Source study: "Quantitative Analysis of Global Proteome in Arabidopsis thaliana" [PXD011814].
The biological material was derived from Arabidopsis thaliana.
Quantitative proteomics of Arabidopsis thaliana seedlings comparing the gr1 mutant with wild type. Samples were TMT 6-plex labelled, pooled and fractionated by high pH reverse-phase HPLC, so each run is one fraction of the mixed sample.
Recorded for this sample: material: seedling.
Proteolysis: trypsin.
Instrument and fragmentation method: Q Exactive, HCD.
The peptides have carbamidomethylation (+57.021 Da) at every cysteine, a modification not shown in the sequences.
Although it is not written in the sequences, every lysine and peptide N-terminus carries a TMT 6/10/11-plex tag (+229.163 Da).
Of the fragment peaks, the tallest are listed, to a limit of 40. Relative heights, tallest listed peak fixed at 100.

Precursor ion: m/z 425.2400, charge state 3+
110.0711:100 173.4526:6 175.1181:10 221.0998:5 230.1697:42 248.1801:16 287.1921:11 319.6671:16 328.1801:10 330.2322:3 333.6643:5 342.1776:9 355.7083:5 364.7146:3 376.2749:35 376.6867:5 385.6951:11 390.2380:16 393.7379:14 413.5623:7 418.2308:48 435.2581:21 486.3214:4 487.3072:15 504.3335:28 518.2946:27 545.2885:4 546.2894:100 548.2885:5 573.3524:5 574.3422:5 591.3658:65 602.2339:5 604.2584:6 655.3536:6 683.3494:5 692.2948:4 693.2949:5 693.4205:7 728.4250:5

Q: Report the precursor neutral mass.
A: A neutral mass of 1272.698 Da follows from (m/z − 1.00728) × 3.

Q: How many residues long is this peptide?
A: Length: 7 residues.

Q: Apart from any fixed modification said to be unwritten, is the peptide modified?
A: No, there is none to report.

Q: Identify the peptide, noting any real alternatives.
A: GMQHSQK, probability 99%

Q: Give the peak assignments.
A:
ion	m/z
b3	546.29
immonium H	110.07
y3	591.37
b2	418.23
cleaved tag	230.17
y1	376.27
y2	504.33
a3	518.29
a2	390.24
y2-17	487.31
b1	287.19
b5^2	385.70
b4^2	342.18
a4	655.35
y4-18^2	355.71
b4-17^2	333.66
b5-18^2	376.69
y4	728.43
y3-17	574.34
b4	683.35
y3-18	573.35
y2-18	486.32
y4^2	364.71

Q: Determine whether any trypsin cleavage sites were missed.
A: No, none.

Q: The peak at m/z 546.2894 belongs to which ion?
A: The peak at m/z 546.2894 is assigned to b3, which represents the first 3 residues (GMQ), charge 1+.

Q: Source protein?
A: Chaperone protein dnaJ 3 (ATJ3, Q94AW8), residues 229 to 235; the same sequence is also encoded elsewhere (other genes: 2).